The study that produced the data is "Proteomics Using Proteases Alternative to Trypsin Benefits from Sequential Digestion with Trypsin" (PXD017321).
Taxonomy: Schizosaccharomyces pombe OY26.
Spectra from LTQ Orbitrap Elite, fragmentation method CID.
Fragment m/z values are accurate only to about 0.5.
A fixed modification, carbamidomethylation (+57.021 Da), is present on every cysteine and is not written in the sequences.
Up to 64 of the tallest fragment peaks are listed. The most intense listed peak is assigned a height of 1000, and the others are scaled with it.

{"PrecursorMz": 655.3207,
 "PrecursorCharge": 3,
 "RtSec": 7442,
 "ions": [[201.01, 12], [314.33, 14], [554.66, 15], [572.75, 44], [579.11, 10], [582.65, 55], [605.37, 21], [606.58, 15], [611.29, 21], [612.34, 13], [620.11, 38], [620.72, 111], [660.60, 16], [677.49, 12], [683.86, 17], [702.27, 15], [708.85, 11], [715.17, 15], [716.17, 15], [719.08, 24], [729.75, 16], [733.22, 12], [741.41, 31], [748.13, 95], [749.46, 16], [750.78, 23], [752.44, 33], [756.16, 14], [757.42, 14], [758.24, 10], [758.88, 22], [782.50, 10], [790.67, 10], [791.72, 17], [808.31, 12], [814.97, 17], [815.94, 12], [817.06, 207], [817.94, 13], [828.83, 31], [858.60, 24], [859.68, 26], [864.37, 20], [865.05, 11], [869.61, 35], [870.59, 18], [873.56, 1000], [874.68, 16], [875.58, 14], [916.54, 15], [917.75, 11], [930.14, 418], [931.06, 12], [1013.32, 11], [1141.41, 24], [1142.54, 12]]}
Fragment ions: {"620.72": "b15+++", "741.41": "y12-H2O++", "750.78": "y12++", "752.44": "b12++", "817.06": "b13++", "858.60": "y14-H2O++", "873.56": "b14++", "930.14": "b15++", "1141.41": "b9", "1142.54": "b9 iso1"}
Possible sequences: {"DDSFFKCIQKAYEILS": "firm, 99%"}
PTMs: only the fixed ones | Molecular formula: C89H134N20O28S | Calculated mass: 1962.9397 Da | Precursor mass error: +0.3 ppm | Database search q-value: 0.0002 | From protein: Zuotin (zuo1, Q9Y7I8) | Measured neutral mass: 1962.940 Da